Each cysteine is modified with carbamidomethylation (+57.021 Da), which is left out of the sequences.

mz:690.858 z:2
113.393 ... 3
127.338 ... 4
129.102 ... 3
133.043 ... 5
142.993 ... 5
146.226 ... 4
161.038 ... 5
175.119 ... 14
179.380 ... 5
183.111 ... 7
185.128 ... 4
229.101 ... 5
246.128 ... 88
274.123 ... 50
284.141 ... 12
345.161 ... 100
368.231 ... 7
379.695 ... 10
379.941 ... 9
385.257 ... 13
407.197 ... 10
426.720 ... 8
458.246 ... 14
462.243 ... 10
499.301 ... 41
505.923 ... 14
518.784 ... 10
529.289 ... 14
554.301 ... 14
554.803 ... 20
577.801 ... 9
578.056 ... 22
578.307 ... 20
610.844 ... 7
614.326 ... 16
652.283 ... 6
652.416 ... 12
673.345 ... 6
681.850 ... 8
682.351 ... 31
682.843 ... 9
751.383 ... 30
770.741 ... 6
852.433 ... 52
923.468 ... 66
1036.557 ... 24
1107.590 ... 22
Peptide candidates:
1. CLALATHDNPLR: 99%
PTMs: only the fixed ones
Formula: C58H97N19O18S
Calculated mass: 1379.6980 Da
From protein: Sarcoplasmic/endoplasmic reticulum calcium ATPase 2 (ATP2A2, P16615)
Species: Homo sapiens
Matched peaks:
y1 +R: 175.119
y3 +PL: 385.257
y4 +N: 499.301
y5 +D: 614.326
y6 +H: 751.383
y7 +T: 852.433
y7^2+: 426.720
y8 +A: 923.468
y8^2+: 462.243
y9 +L: 1036.557
y9^2+: 518.784
y10 +A: 1107.590
y10^2+: 554.301
y11^2+ +L: 610.844
b2 +CL: 274.123
b3 +A: 345.161
b4 +L: 458.246
b5 +A: 529.289
y3-NH3: 368.231
a1: 133.043
a2: 246.128
prec-H2O^2+: 681.850
prec-NH3^2+: 682.351
internal LA: 185.128

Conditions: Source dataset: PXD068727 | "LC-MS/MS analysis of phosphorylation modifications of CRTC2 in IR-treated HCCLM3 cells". organism=Homo sapiens. Peptides were produced with trypsin as the protease. Precursors were fragmented using HCD; instrument: Orbitrap Eclipse.